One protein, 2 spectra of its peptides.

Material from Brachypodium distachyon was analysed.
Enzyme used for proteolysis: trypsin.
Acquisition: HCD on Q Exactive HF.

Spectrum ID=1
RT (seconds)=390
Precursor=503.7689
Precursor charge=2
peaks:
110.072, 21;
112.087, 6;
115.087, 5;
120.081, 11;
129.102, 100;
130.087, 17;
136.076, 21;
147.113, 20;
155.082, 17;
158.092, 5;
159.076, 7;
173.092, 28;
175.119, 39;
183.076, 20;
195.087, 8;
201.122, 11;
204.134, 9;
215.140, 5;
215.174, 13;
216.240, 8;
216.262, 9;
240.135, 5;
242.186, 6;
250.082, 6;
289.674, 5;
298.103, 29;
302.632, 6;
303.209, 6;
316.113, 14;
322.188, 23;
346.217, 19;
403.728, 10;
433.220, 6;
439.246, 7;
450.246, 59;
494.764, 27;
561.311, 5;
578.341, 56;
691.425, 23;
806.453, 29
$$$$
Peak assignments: y1 (175.119), y2 (322.188), y3 (450.246), y4 (578.341), y4++ (289.674), y5 (691.425), y5++ (346.217), y6 (806.453), y6++ (403.728), y7++ (439.246), b3 (316.113), y1-NH3 (158.092), y3-NH3 (433.220), y4-NH3 (561.311), b2-H2O (183.076), b3-H2O (298.103), a2 (173.092), p-H2O++ (494.764), internal LK (242.186), R-NH3 immonium (112.087), F immonium (120.081)
Rank 1: EADLKQFR, near certain

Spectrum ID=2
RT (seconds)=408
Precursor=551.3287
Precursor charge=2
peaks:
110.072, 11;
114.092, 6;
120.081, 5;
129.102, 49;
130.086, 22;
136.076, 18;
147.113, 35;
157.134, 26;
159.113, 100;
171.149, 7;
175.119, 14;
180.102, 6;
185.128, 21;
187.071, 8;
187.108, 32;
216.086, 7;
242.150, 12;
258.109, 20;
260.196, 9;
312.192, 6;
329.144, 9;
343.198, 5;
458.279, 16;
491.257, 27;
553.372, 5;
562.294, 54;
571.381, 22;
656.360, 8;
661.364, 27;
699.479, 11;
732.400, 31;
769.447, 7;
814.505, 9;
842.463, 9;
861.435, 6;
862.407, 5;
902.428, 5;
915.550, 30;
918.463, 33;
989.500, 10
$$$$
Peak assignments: y1 (147.113), y2 (260.196), y5 (571.381), y6 (699.479), y7 (814.505), y8 (915.550), y8++ (458.279), b2 (187.108), b8 (842.463), y1-H2O (129.102), y1-NH3 (130.086), y5-H2O (553.372), a2 (159.113), internal PTL (312.192)
Rank 1: SVTDKPTLIK, near certain

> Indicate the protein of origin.
transketolase (LOC100837200, I1H1V5).

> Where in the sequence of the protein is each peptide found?
EADLKQFR (163-170), SVTDKPTLIK (313-322).

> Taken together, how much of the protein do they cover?
The protein has 741 residues and they cover 18 of them (2%).